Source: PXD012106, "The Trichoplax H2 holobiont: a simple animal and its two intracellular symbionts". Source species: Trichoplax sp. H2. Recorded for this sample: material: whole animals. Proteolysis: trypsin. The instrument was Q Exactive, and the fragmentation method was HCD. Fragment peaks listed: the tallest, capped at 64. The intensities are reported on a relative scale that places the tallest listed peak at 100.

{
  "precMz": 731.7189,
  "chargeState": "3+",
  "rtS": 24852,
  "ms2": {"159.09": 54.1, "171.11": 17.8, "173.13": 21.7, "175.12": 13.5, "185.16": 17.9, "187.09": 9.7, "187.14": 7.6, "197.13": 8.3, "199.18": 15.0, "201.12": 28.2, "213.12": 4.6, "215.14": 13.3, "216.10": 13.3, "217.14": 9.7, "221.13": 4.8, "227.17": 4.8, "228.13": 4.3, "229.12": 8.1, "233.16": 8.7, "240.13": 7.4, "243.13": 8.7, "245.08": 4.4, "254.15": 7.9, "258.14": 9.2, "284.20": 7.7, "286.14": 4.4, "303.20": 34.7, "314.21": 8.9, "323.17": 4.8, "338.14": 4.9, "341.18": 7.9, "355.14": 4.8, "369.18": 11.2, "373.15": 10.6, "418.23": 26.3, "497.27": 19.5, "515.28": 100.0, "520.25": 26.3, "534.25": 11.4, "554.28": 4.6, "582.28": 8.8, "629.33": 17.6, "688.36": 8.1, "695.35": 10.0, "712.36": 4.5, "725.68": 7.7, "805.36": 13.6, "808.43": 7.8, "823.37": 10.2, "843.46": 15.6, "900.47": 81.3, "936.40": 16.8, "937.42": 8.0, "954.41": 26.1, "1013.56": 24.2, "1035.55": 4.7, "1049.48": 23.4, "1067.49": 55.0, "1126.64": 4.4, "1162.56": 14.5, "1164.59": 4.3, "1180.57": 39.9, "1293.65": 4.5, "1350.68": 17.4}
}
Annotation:
* 303.20 = y3
* 418.23 = y4
* 515.28 = y5
* 258.14 = y5^2
* 629.33 = y6
* 843.46 = y8
* 900.47 = y9
* 1013.56 = y10
* 1126.64 = y11
* 373.15 = b3
* 823.37 = b7
* 954.41 = b8
* 1067.49 = b9
* 534.25 = b9^2
* 1180.57 = b10
* 1293.65 = b11
* 1350.68 = b12
* 712.36 = y7-18
* 355.14 = b3-18
* 805.36 = b7-18
* 936.40 = b8-18
* 1049.48 = b9-18
* 1162.56 = b10-18
* 171.11 = internal LG
* 187.14 = internal IT-28
* 197.13 = internal IT-18
* 199.18 = internal LI-28
* 215.14 = internal IT
* 216.10 = internal TN
* 227.17 = internal LI
* 284.20 = internal ILG
* 338.14 = internal AEH
* 369.18 = internal PN[Deamidated]GV
* 159.09 = W immonium
Interpretation: EGWLAEHMLILGITNPN[Deamidated]GVK (0.99)
Modified residues: deamidation on N17
Precursor error: +2.2 ppm
Bond coverage: 11 of 19
Observed mass: 2192.135 Da
Residues whose order the peaks leave open: E1-W3, L4-H7, I13-T14, G18-K20